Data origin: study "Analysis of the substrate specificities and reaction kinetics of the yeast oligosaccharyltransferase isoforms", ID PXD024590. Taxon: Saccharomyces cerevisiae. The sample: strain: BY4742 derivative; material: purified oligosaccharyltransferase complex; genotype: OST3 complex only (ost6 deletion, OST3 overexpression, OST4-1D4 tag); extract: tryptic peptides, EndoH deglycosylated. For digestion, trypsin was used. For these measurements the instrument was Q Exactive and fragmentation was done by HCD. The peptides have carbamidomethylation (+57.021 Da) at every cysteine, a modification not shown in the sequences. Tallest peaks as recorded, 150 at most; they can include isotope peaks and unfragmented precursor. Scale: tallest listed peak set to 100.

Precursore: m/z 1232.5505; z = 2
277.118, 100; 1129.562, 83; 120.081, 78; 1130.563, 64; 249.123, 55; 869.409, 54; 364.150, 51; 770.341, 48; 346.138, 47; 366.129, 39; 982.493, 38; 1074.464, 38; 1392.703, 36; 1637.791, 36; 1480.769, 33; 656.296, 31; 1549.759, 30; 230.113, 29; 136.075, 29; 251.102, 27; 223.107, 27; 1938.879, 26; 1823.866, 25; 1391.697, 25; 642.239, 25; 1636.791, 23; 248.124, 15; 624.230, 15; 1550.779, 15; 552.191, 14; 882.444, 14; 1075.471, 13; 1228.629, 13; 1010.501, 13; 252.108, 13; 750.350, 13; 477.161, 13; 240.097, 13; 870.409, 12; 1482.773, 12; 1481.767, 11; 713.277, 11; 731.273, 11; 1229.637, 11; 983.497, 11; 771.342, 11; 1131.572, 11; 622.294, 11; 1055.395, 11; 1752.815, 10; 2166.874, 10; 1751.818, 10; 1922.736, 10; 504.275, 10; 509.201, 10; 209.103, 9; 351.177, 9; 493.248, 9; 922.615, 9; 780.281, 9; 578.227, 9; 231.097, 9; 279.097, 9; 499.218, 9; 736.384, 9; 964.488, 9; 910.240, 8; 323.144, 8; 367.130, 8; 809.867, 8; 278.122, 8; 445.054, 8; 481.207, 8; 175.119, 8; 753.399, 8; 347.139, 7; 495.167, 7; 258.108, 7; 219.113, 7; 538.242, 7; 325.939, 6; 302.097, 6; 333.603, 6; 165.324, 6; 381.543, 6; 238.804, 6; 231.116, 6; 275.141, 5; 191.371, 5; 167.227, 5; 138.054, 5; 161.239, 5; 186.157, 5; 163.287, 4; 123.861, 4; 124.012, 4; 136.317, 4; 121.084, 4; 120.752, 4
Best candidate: FESYDADSGTYVFIVNHAAEQT
Match probability: 0.99
Alternatives: none close
Formula: C110H154N26O39
Theoretical neutral mass: 2463.0866 Da
Precursor error: -0.1 ppm
Matched intensity: 72%
Order not fixed by the main ion series: F1-E2, Y4-D5, G9-T10, H17-E20, Q21-T22
Peak annotations:
120.081 → imm. F
121.084 → imm. F isotope
136.075 → imm. Y
209.103 → int(HA)
223.107 → int(SY-CO)
230.113 → y2-H2O
231.097 → y2-NH3
231.116 → y2-H2O isotope
240.097 → int(EQ-H2O)
248.124 → y2
249.123 → a2
251.102 → int(SY)
252.108 → int(NH)
258.108 → int(EQ)
277.118 → b2
278.122 → b2 isotope
279.097 → int(YD)
302.097 → int(DAD)
323.144 → int(NHA)
346.138 → b3-H2O
347.139 → b3-H2O isotope
351.177 → int(VNH)
364.150 → b3
366.129 → int(SYD)
367.130 → int(SYD) isotope
495.167 → int(ESYD)
509.201 → b4-H2O
624.230 → b5-H2O
642.239 → b5
656.296 → y6
713.277 → b6
770.341 → y7
771.342 → y7 isotope
869.409 → y8
870.409 → y8 isotope
964.488 → y9-H2O
982.493 → y9
983.497 → y9 isotope
1055.395 → b10-H2O
1129.562 → y10
1130.563 → y10 isotope
1131.572 → y10 2nd isotope
1228.629 → y11
1229.637 → y11 isotope
1391.697 → y12
1392.703 → y12 isotope
1549.759 → y14
1636.791 → y15
1637.791 → y15 isotope
1751.818 → y16
1752.815 → y16 isotope